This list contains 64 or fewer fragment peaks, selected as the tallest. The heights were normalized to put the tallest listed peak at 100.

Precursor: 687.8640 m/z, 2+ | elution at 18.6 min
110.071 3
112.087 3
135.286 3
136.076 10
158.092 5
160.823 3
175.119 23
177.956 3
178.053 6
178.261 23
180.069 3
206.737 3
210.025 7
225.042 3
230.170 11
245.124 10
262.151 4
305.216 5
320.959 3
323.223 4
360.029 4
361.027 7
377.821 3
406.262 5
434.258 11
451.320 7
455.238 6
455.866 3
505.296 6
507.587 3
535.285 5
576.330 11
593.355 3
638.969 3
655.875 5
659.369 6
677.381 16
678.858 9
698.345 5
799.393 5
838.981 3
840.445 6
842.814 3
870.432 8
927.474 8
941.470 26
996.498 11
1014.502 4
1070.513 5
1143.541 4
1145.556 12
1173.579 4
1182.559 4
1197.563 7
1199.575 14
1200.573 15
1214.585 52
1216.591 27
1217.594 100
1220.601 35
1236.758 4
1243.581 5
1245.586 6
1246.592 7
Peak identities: y1 +R = 175.12, y2 +S = 262.15, y5 +SSV = 535.29, y6 +Y = 698.35, y7 +T = 799.39, y8 +A = 870.43, y9 +A = 941.47, b1 +[TMTpro]-E = 434.26, b2 +A = 505.30, b3 +A = 576.33, b4 +T = 677.38, b5 +Y = 840.45, b6 +S = 927.47, b7 +S = 1014.50, y1-NH3 = 158.09, y2-NH3 = 245.12, b4-H2O = 659.37, b7-H2O = 996.50, a1 = 406.26, p-H2O^2+ = 678.86, imm. R-NH3 = 112.09, imm. Y = 136.08, intact tag = 305.22
Potential peptides:
* [TMTpro]-EAATYSSVSR (confidence 99%)
Modified residues: a TMTpro tag on the N-terminus; Monoisotopic mass: 1373.7111 Da; Mass error: +1.7 ppm; Matched intensity: 32%; Bond coverage: 9 of 9; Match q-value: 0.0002; Protein: ENH isoform 1e (Pdlim5, D9J302); Species: Mus musculus; Precursor neutral mass: 1373.713 Da; Order not fixed by the main ion series: none

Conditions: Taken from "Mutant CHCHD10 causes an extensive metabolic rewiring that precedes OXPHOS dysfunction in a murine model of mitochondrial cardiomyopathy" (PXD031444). The sample originates from Mus musculus. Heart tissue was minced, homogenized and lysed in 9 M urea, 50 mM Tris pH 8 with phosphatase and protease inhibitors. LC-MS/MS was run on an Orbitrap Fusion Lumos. Sample conditions: material: heart. For digestion, trypsin was used. How were the spectra acquired? On Orbitrap Fusion Lumos, using HCD.